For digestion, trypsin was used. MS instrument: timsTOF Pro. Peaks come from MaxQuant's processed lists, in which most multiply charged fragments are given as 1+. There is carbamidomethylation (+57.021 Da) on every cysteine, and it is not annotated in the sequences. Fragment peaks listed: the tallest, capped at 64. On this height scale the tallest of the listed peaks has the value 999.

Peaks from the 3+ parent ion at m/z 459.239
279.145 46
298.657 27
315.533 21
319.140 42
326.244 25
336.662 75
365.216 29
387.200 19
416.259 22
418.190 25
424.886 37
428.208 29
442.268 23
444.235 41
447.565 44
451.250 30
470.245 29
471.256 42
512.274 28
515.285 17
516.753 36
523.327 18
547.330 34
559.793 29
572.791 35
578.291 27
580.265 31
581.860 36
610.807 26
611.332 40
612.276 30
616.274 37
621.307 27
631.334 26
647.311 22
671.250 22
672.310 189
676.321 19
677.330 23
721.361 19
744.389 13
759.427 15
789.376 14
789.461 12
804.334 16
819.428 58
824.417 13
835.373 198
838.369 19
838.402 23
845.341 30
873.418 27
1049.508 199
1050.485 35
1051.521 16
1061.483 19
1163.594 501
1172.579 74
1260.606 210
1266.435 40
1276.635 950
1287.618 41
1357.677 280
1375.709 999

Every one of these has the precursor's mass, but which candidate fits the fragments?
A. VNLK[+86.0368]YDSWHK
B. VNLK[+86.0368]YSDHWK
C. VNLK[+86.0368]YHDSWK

The answer is VNLK[+86.0368]YDSWHK, option A. Matching the b and y ions to the spectrum gives 9 for A, 7 for B and 6 for C.

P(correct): 90%
Explained peaks: y4²⁺ (279.145), y5²⁺ (336.662), y6²⁺ (418.190), internal NLK[+86.0368] (442.268), y3 (470.245), b4-H2O (523.327), y8-H2O²⁺ (572.791), internal K[+86.0368]YDS (580.265), y5 (672.310), b6 (819.428), y6 (835.373), y7 (1049.508), y9 (1276.635), precursor (1375.709)